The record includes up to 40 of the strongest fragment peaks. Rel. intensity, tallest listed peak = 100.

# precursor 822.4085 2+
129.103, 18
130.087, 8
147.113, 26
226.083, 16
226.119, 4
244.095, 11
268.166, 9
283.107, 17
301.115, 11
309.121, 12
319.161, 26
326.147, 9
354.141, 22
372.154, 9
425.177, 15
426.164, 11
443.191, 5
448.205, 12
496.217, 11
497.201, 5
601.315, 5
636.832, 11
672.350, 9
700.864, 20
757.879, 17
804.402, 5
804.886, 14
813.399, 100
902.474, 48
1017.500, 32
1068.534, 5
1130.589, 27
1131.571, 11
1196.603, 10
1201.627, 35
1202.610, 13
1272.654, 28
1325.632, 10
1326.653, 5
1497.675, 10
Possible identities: {"ENGAAALDGRLQEGDK": 0.99}
Molecular formula: C66H110N22O27
Theoretical neutral mass: 1642.7911 Da
Explained intensity: 89%
Cleavages seen: 12 of 15
Observed mass: 1642.802 Da
Order not fixed by the main ion series: G9-L11, G14-D15
Matched peaks: {"129.103": "y1-H2O", "130.087": "y1-NH3", "147.113": "y1", "226.083": "b2-H2O", "244.095": "b2", "283.107": "b3-H2O", "301.115": "b3", "319.161": "y3", "354.141": "b4-H2O", "372.154": "b4", "425.177": "b5-H2O", "426.164": "b5-NH3", "443.191": "b5", "448.205": "y4", "496.217": "b6-H2O", "497.201": "b6-NH3", "601.315": "y11^2+", "636.832": "y12^2+", "672.350": "y13^2+", "700.864": "y14^2+", "757.879": "y15^2+", "813.399": "p-H2O^2+", "902.474": "y8", "1017.500": "y9", "1068.534": "b11", "1130.589": "y10", "1196.603": "b12", "1201.627": "y11", "1272.654": "y12", "1325.632": "b13", "1326.653": "y13-NH3", "1497.675": "b15"}

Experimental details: Sampled organism(s): Homo sapiens. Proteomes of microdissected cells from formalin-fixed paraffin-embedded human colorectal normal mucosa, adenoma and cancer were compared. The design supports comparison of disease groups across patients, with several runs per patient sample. Conditions of this sample: material: colorectal tissue, microdissected cells (FFPE); clinical group: adenoma. Digestion was done with trypsin. Fragmentation | HCD.